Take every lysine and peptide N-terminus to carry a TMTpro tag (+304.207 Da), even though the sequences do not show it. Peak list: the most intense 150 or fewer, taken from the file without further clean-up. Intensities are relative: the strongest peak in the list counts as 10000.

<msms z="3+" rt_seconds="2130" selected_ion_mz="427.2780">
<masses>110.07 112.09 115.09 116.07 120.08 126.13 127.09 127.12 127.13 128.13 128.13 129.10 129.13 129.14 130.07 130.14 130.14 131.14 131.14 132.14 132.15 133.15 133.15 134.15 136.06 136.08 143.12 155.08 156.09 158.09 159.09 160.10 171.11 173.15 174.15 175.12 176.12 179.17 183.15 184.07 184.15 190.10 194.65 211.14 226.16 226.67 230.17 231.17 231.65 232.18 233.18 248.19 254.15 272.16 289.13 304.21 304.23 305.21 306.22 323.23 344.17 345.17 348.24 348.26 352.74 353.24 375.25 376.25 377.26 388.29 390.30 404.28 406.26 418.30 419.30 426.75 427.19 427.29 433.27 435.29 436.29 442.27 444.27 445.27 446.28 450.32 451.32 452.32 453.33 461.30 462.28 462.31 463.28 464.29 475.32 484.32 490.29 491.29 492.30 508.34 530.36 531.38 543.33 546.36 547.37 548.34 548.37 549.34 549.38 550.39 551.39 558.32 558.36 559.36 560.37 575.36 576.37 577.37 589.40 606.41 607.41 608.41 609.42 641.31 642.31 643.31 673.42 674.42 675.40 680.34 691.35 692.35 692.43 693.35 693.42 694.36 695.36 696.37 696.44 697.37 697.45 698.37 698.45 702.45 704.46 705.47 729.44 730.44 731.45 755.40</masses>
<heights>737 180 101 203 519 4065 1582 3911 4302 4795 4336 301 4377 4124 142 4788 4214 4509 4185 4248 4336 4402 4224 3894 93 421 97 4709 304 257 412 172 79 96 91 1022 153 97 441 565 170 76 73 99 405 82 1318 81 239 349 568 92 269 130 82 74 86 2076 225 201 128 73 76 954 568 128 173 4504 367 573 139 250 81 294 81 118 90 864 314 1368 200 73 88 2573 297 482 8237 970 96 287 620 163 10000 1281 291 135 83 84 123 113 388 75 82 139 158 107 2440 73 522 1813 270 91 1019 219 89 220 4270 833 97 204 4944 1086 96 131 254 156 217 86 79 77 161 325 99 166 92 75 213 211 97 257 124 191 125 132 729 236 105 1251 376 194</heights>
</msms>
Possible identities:
  ASLPGVK	0.99
PTMs: only the fixed ones | Molecular formula: C46[13C]14H104N10[15N]4O15 | Calculated monoisotopic mass: 1278.8157 Da | Mass error: -2.7 ppm | Matched intensity: 87% | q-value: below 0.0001 | Protein's organism: Homo sapiens | Residues the ladder does not order: none
Labelled peaks: 451.32 (y1) | 550.39 (y2) | 607.41 (y3) | 304.21 (y3++) | 704.46 (y4) | 352.74 (y4++) | 376.25 (b1) | 463.28 (b2) | 576.37 (b3) | 673.42 (b4) | 730.44 (b5) | 589.40 (y3-H2O) | 445.27 (b2-H2O) | 558.36 (b3-H2O) | 348.26 (a1) | 435.29 (a2) | 548.37 (a3) | 702.45 (a5) | 127.09 (int PG-CO) | 155.08 (int PG) | 183.15 (int LP-CO) | 211.14 (int LP) | 254.15 (int PGV) | 305.21 (tag ion) | 126.13 (reporter) | 127.12 (reporter) | 127.13 (reporter) | 128.13 (reporter) | 128.13 (reporter) | 129.13 (reporter) | 129.14 (reporter) | 130.14 (reporter) | 130.14 (reporter) | 131.14 (reporter) | 131.14 (reporter) | 132.14 (reporter) | 132.15 (reporter) | 133.15 (reporter) | 133.15 (reporter) | 134.15 (reporter) | 156.09 (int PG isotope) | 306.22 (tag ion isotope) | 353.24 (y4++ isotope) | 377.26 (b1 isotope) | 436.29 (a2 isotope) | 446.28 (b2-H2O isotope) | 452.32 (y1 isotope) | 453.33 (y1 2nd isotope) | 464.29 (b2 isotope) | 549.38 (a3 isotope) | 551.39 (y2 isotope) | 559.36 (b3-H2O isotope) | 577.37 (b3 isotope) | 608.41 (y3 isotope) | 609.42 (y3 2nd isotope) | 674.42 (b4 isotope) | 705.47 (y4 isotope) | 731.45 (b5 isotope)

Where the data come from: In terms of species, the sample is from Homo sapiens. Conditions of this sample: strain: LNCaP; material: nuclear lysate. Cleaved with trypsin. Fragmentation was carried out by HCD, with Orbitrap Exploris 480 as the instrument.